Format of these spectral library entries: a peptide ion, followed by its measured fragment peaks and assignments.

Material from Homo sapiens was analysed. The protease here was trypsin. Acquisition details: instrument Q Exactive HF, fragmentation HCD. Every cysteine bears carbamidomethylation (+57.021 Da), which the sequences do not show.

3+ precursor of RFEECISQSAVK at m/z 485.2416
- mass=101.071;height=13 (immonium Q)
- mass=102.055;height=22 (immonium E)
- mass=104.053;height=13
- mass=110.072;height=47
- mass=116.017;height=31
- mass=120.081;height=35 (immonium F)
- mass=129.066;height=9
- mass=129.102;height=89 (y1-18)
- mass=130.086;height=28 (y1-17)
- mass=133.043;height=38 (immonium C(cam))
- mass=136.076;height=100
- mass=143.118;height=17
- mass=147.113;height=52 (y1)
- mass=156.077;height=41
- mass=169.134;height=12
- mass=171.149;height=15
- mass=175.119;height=32
- mass=181.061;height=11
- mass=181.097;height=21
- mass=185.165;height=12
- mass=197.129;height=15
- mass=199.071;height=9
- mass=199.181;height=10
- mass=204.135;height=9
- mass=215.139;height=10
- mass=216.098;height=16
- mass=226.119;height=23
- mass=240.134;height=9
- mass=244.166;height=9
- mass=246.181;height=20 (y2)
- mass=258.143;height=10 (y5-17^2)
- mass=260.197;height=16
- mass=272.171;height=13
- mass=292.129;height=12
- mass=303.274;height=9
- mass=304.178;height=11 (b2)
- mass=317.219;height=16 (y3)
- mass=339.203;height=12
- mass=356.156;height=13
- mass=404.252;height=19 (y4)
- mass=406.213;height=9
- mass=433.219;height=20 (b3)
- mass=435.272;height=13
- mass=471.232;height=15
- mass=509.298;height=9
- mass=515.278;height=11 (y5-17)
- mass=532.315;height=14 (y5)
- mass=534.267;height=13 (a4)
- mass=562.263;height=61 (b4)
- mass=579.288;height=26
- mass=580.284;height=12
- mass=584.314;height=11
- mass=597.299;height=9
- mass=619.341;height=96 (y6)
- mass=631.284;height=36
- mass=655.353;height=11
- mass=680.361;height=29
- mass=694.296;height=15 (a5)
- mass=722.292;height=57 (b5)
- mass=732.423;height=19 (y7)
- mass=787.489;height=10
- mass=791.395;height=10
- mass=807.382;height=11
- mass=815.469;height=9
Estimated probability: 99%

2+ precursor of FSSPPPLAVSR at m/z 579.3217
- mass=101.071;height=15
- mass=102.055;height=6
- mass=104.053;height=5
- mass=110.071;height=20
- mass=120.081;height=58 (immonium F)
- mass=126.055;height=5
- mass=129.102;height=20
- mass=130.065;height=10
- mass=130.086;height=7
- mass=132.081;height=5
- mass=136.076;height=100
- mass=147.113;height=20
- mass=157.097;height=15
- mass=159.076;height=6
- mass=159.091;height=43
- mass=170.060;height=7
- mass=175.119;height=20 (y1)
- mass=185.092;height=16
- mass=186.123;height=5
- mass=187.144;height=21
- mass=191.082;height=7
- mass=200.139;height=9
- mass=201.123;height=8
- mass=207.111;height=8 (a2)
- mass=215.139;height=6
- mass=216.101;height=8
- mass=217.098;height=12 (b2-18)
- mass=217.466;height=11
- mass=235.111;height=11 (b2)
- mass=235.144;height=42
- mass=253.094;height=6
- mass=260.196;height=7
- mass=262.141;height=5
- mass=263.139;height=13
- mass=264.135;height=14
- mass=271.103;height=9
- mass=288.133;height=6
- mass=290.145;height=6
- mass=294.181;height=7
- mass=304.129;height=8 (b3-18)
- mass=316.129;height=9
- mass=320.160;height=6
- mass=321.700;height=6 (y6^2)
- mass=322.153;height=7
- mass=350.148;height=7
- mass=370.226;height=32 (y7^2)
- mass=399.199;height=9
- mass=418.753;height=26 (y8^2)
- mass=496.252;height=19
- mass=524.779;height=12
- mass=583.281;height=8
- mass=642.395;height=29 (y6)
- mass=669.283;height=7
- mass=684.331;height=16
- mass=685.334;height=21
- mass=739.445;height=36 (y7)
- mass=784.301;height=10
- mass=797.408;height=7
- mass=798.417;height=10
- mass=836.499;height=21 (y8)
- mass=837.492;height=6
- mass=909.447;height=6
- mass=923.527;height=7 (y9)
- mass=1155.588;height=10
Estimated probability: 99%

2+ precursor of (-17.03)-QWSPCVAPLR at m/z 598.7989
- mass=101.071;height=21 (immonium Q)
- mass=102.056;height=21
- mass=110.072;height=47
- mass=115.087;height=17
- mass=120.081;height=78
- mass=129.102;height=43
- mass=130.065;height=43
- mass=130.086;height=20
- mass=132.081;height=13
- mass=136.076;height=68
- mass=145.097;height=12
- mass=147.113;height=36
- mass=159.092;height=56 (immonium W)
- mass=166.086;height=12
- mass=167.082;height=12
- mass=169.133;height=12
- mass=173.092;height=44
- mass=173.128;height=15
- mass=175.119;height=43 (y1)
- mass=183.113;height=11
- mass=187.144;height=32
- mass=197.128;height=15
- mass=199.180;height=17
- mass=201.124;height=17
- mass=209.140;height=18
- mass=215.139;height=14
- mass=216.265;height=14
- mass=217.233;height=15
- mass=217.256;height=16
- mass=227.175;height=13
- mass=230.095;height=11
- mass=233.166;height=26
- mass=237.134;height=16
- mass=258.088;height=23
- mass=260.197;height=17
- mass=261.159;height=27
- mass=265.119;height=19
- mass=267.114;height=14
- mass=272.123;height=45
- mass=276.192;height=100
- mass=288.203;height=11 (y2)
- mass=293.113;height=14
- mass=309.150;height=15
- mass=344.197;height=14
- mass=357.160;height=13 (a3)
- mass=385.257;height=37 (y3)
- mass=406.725;height=53 (y7^2)
- mass=448.240;height=31
- mass=456.293;height=68 (y4)
- mass=524.219;height=12
- mass=529.335;height=29
- mass=555.362;height=30 (y5)
- mass=634.317;height=12
- mass=663.310;height=16
- mass=687.410;height=18
- mass=688.328;height=11
- mass=691.352;height=20
- mass=712.385;height=22
- mass=712.887;height=22
- mass=715.391;height=30 (y6)
- mass=774.430;height=27
- mass=778.375;height=42
- mass=812.448;height=34 (y7)
- mass=813.440;height=12
Estimated probability: 99%

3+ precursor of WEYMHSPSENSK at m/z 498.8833
- mass=101.071;height=15
- mass=102.055;height=17 (immonium E)
- mass=104.053;height=26 (immonium M)
- mass=105.066;height=23
- mass=110.072;height=100 (immonium H)
- mass=120.081;height=31
- mass=129.066;height=7
- mass=129.102;height=86 (y1-18)
- mass=130.065;height=20
- mass=130.087;height=27 (y1-17)
- mass=132.081;height=24
- mass=136.076;height=42 (immonium Y)
- mass=143.118;height=9
- mass=147.113;height=43 (y1)
- mass=156.077;height=10
- mass=157.098;height=8
- mass=158.092;height=7
- mass=159.092;height=51 (immonium W)
- mass=170.060;height=54
- mass=173.092;height=8
- mass=173.129;height=22
- mass=175.119;height=37
- mass=181.061;height=13
- mass=183.150;height=20
- mass=185.092;height=13
- mass=190.069;height=9
- mass=199.181;height=19
- mass=201.123;height=46
- mass=211.144;height=14
- mass=212.103;height=9
- mass=215.138;height=13
- mass=216.099;height=27
- mass=225.099;height=11
- mass=229.118;height=10
- mass=234.145;height=10 (y2)
- mass=243.135;height=7
- mass=244.166;height=16
- mass=269.106;height=12
- mass=272.172;height=8
- mass=286.141;height=13
- mass=361.199;height=12
- mass=385.218;height=8
- mass=391.244;height=8
- mass=399.184;height=18
- mass=434.200;height=9 (y8-18^2)
- mass=442.243;height=12
- mass=443.206;height=8 (y8^2)
- mass=533.302;height=8
- mass=555.384;height=14
- mass=559.356;height=8
- mass=564.262;height=8 (y5)
- mass=587.222;height=11
- mass=599.325;height=24
- mass=655.349;height=10
- mass=661.315;height=29 (y6)
- mass=700.308;height=9
- mass=748.338;height=13
- mass=754.401;height=11
- mass=767.432;height=10
- mass=769.431;height=27
- mass=770.405;height=19
- mass=771.394;height=8
- mass=781.486;height=25
- mass=782.503;height=10
Estimated probability: 99%